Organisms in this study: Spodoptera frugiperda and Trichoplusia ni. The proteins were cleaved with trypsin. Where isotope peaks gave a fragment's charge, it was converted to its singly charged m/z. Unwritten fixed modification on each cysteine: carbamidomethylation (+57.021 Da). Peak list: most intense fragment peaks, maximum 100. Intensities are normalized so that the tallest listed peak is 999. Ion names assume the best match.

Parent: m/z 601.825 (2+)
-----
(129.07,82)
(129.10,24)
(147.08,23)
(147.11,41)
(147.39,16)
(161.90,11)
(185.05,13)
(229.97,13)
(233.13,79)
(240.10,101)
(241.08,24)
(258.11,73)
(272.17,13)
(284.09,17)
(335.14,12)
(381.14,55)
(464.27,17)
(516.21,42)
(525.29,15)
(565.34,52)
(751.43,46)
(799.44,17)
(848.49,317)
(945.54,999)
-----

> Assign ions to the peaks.
129.10 y1-H2O | 147.11 y1 | 240.10 b2-H2O | 241.08 b2-NH3 | 258.11 b2 | 464.27 y9-H2O^2 | 565.34 y5 | 751.43 y7 | 848.49 y8 | 945.54 y9

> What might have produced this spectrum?
EQPPSVFGTIK
Conf.: 99%

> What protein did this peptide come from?
DNA polymerase subunit gamma-2, mitochondrial (LOC113492163, A0A7E5VAK7, Trichoplusia ni), residues 68 to 78.